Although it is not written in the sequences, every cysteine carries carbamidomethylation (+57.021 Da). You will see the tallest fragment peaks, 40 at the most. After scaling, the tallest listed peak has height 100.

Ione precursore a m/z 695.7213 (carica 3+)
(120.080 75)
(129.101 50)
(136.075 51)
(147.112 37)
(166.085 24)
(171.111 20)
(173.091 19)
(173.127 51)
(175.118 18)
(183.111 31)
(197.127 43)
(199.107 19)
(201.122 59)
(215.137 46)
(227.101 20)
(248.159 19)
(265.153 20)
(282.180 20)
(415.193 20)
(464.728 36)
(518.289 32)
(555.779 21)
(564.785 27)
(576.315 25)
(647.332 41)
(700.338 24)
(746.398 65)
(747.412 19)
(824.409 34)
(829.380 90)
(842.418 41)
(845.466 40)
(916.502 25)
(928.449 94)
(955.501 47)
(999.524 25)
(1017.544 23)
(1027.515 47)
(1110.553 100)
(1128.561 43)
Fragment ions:
ion	m/z
y1 +K	147.112
y2 +T	248.159
y5 +GNV	518.289
y6 +E	647.332
y7 +V	746.398
y8 +V	845.466
y9 +A	916.502
y10 +T	1017.544
b2 +VP	197.127
b9	842.418
b10 +I	955.501
y1-H2O	129.101
b9-H2O	824.409
Best hit: VPTPTGSTTILTAVVEGNVTK
Confidence: firm, 99%
Mods: none
Formula: C91H157N23O32
Intensity explained: 32%
Bond coverage: 11 of 20
Precursor neutral mass: 2084.142 Da
Residues the ladder does not order: V1-P2, T3-T9, G17-V19

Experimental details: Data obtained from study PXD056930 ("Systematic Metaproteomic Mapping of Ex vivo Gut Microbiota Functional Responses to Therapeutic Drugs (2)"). Conditions of this sample: organism: human gut metagenome; material: feces (ex vivo cultured gut microbiota). Proteins were subjected to digestion with trypsin. Spectra were recorded on Orbitrap Exploris 480 using HCD fragmentation.